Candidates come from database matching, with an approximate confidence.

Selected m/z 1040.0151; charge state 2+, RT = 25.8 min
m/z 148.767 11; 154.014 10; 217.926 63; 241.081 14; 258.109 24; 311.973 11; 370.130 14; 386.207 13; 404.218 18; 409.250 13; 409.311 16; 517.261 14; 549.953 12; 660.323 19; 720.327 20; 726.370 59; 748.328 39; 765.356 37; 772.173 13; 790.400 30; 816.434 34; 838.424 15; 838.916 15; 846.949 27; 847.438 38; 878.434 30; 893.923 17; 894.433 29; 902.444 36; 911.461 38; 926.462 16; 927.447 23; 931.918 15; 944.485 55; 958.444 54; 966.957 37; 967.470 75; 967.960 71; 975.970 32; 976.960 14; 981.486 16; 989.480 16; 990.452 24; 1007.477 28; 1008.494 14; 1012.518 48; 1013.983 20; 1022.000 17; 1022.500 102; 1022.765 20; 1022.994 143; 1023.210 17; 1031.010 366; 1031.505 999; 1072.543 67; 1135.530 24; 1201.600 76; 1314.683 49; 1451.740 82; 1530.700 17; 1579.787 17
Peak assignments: 241.081: b2-NH3; 258.109: b2; 370.130: b3-NH3; 386.207: y3-H2O; 404.218: y3; 660.323: y5; 726.370: y11^2; 748.328: b6-NH3; 765.356: b6; 790.400: y12^2; 816.434: y6; 838.424: b13^2; 846.949: y13^2; 878.434: b7; 893.923: b14-NH3^2; 902.444: b14^2; 911.461: y14^2; 926.462: y7-H2O; 927.447: y7-NH3; 944.485: y7; 958.444: b15-NH3^2; 966.957: b15^2; 967.470: y15-NH3^2; 975.970: y15^2; 989.480: b8-H2O; 990.452: b8-NH3; 1007.477: b8; 1031.010: precursor-H2O^2; 1031.505: precursor-NH3^2; 1072.543: y8; 1135.530: b9; 1201.600: y9; 1314.683: y10; 1451.740: y11; 1530.700: b12-NH3; 1579.787: y12
Peptide call: QEELQHLEQQRQQQEK (confidence 99%)
Mods: none
Calculated monoisotopic mass: 2078.0141 Da
Mass error: +0.7 ppm
Protein match: Plectin (Plec, Q9QXS1)
Order taken from the database: none

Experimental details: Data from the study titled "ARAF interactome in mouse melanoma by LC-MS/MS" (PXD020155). The sample was prepared from Mus musculus. Sample details: strain: NRAS-mutated mouse melanoma cells; material: cultured melanoma cells; medium: HAM F-12 with 10% fetal bovine serum; extract: anti-ARAF immunoprecipitation, on-bead tryptic digest. Enzyme: trypsin. Instrument: Q Exactive HF-X (fragmentation by HCD).